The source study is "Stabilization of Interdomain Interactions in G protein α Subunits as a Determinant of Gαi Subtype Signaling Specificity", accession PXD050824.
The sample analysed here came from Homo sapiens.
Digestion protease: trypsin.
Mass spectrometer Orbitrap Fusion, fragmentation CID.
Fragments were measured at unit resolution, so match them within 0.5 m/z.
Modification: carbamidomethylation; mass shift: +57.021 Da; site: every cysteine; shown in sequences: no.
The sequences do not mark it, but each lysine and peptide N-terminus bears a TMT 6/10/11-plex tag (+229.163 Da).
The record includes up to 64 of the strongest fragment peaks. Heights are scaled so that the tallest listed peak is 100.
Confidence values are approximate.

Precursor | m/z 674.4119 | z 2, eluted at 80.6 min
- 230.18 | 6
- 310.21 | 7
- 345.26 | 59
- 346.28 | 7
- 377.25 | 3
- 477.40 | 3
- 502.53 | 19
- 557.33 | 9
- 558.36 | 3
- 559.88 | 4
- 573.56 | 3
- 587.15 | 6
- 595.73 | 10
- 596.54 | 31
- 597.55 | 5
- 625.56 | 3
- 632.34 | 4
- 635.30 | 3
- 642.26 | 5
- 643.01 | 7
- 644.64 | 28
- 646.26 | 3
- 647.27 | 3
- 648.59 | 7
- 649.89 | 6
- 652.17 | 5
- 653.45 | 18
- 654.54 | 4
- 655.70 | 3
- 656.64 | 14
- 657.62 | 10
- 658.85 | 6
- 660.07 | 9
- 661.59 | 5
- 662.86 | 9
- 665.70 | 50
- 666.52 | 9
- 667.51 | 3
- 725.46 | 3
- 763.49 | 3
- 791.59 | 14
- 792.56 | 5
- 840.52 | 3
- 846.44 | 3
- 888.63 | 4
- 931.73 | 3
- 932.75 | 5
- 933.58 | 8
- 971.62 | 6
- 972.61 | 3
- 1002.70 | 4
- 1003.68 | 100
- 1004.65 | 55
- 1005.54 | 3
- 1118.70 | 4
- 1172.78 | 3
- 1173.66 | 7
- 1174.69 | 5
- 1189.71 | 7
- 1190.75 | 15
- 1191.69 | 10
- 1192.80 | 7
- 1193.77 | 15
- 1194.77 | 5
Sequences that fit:
1. FGKPDGLR (fairly confident)
Modified residues: only the fixed ones; Chemical formula: C56[13C]8H104N14[15N]2O15; Monoisotopic mass: 1346.8076 Da; Precursor error: +1.2 ppm; Share of listed intensity explained: 50%; Backbone bonds with an ion: 5 of 7; Organism: Homo sapiens
Fragment matches:
345.26: y3+
557.33: y5+
971.62: y7+
377.25: b1+
791.59: b3+
888.63: b4+
1003.68: b5+
502.53: b5++
1173.66: b7+
763.49: a3+
665.70: precursor-H2O++
558.36: y5+ isotope
792.56: b3+ isotope
972.61: y7+ isotope
1004.65: b5+ isotope
1174.69: b7+ isotope